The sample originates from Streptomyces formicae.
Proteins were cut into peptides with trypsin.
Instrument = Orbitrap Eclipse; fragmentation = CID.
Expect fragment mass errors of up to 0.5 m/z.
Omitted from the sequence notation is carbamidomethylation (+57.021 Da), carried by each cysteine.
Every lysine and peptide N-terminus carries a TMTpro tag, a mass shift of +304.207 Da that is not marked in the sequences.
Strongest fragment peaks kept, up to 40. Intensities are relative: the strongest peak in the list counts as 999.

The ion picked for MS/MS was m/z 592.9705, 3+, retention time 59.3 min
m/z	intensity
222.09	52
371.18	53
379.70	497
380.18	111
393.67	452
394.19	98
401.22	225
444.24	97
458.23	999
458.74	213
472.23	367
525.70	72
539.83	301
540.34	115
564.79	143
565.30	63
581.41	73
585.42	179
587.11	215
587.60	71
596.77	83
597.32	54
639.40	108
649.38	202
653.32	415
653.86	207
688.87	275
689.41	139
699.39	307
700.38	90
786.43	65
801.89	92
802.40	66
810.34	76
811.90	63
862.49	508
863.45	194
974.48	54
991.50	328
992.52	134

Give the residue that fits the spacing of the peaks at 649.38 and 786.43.
The residue matching the gap of 137.05 is histidine (H), residue mass 137.06.

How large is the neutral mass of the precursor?
1775.890 Da; that is (m/z − 1.00728) times 3.

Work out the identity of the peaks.
b4^2+ at 393.67, y3 at 401.22, b5^2+ at 458.23, y4 at 472.23, b6^2+ at 539.83, y9^2+ at 564.79, y5 at 585.42, precursor-H2O^3+ at 587.11, b7^2+ at 596.77, b3 at 649.38, b8^2+ at 653.32, b9^2+ at 688.87, y6 at 699.39, y6 isotope at 700.38, b4 at 786.43, b11^2+ at 801.89, y7 at 862.49, y7 isotope at 863.45, y8-NH3 at 974.48, y8 at 991.50, y8 isotope at 992.52

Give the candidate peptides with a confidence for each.
ASWHEYNLAPER, almost certain, 99%

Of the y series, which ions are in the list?
y3, y4, y5, y6, y7, y8 and y9.

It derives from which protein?
Uncharacterized protein (KY5_0722c, A0A291Q1W8), residues 3 to 14.